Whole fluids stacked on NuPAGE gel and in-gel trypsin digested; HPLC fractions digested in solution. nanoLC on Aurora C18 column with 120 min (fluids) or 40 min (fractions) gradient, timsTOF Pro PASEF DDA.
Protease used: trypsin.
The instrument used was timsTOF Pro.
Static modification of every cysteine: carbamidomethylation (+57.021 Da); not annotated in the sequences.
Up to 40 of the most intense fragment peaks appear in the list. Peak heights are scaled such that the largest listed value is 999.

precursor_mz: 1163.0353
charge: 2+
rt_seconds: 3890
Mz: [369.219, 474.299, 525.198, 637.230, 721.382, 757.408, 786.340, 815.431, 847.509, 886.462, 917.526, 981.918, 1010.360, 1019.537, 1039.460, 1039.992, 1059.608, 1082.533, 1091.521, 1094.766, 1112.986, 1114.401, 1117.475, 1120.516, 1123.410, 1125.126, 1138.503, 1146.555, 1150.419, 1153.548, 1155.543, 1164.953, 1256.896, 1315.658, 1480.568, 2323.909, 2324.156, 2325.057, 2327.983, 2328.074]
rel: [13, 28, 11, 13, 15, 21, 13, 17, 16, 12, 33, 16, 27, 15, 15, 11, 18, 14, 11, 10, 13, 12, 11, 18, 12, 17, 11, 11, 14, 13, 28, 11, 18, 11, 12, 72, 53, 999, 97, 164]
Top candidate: SCM[+15.9949]EINEEGAEAAAATTVVISR (60%)
Observed mass: 2324.056 Da
Labelled peaks:
474.299 → y4
917.526 → y9
1059.608 → y11
637.230 → b5
2325.057 → precursor